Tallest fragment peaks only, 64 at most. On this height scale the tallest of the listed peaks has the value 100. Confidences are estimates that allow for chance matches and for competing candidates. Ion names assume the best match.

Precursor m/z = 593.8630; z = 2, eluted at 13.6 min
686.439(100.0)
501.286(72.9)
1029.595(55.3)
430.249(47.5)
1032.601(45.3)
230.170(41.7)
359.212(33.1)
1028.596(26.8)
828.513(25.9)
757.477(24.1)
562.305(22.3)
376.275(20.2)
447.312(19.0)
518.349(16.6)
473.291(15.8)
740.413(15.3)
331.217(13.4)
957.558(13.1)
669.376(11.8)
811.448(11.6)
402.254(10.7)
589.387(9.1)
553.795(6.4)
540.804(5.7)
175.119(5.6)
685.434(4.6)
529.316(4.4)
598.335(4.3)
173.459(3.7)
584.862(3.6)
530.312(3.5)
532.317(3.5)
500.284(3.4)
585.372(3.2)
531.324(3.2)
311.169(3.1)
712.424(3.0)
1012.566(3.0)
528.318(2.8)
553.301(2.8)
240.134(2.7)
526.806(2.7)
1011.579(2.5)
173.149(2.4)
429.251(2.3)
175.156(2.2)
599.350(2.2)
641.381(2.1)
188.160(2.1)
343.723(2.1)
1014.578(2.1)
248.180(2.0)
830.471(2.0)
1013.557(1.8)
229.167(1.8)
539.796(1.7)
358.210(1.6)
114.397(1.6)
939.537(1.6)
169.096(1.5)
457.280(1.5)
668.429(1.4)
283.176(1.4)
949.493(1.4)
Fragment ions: 686.439 [y5], 501.286 [b3], 430.249 [b2], 230.170 [cleaved tag], 359.212 [b1], 828.513 [y7], 757.477 [y6], 376.275 [y1], 447.312 [y2], 518.349 [y3], 473.291 [a3], 740.413 [b6], 331.217 [a1], 669.376 [b5], 811.448 [b7], 402.254 [a2], 589.387 [y4], 598.335 [b4], 584.862 [precursor-H2O++], 311.169 [int AAPA], 240.134 [int AAP], 641.381 [a5], 343.723 [y5++], 169.096 [int AP]
Sequence: (+229.16)-EAAPAAAK(+229.16)
Confidence: 99%
Other possibilities: none
Molecular formula: C47[13C]8H93N11[15N]2O15
Monoisotopic mass: 1185.7123 Da
Precursor mass error: -0.7 ppm
Matched intensity: 66%
Bond coverage: 7 of 7
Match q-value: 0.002
Measured neutral mass: 1185.711 Da
Order not fixed by the main ion series: none

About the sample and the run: Organism(s): Arabidopsis thaliana. Experimental condition: material: seedling. Digested with trypsin. MS/MS on Q Exactive, fragmentation by HCD.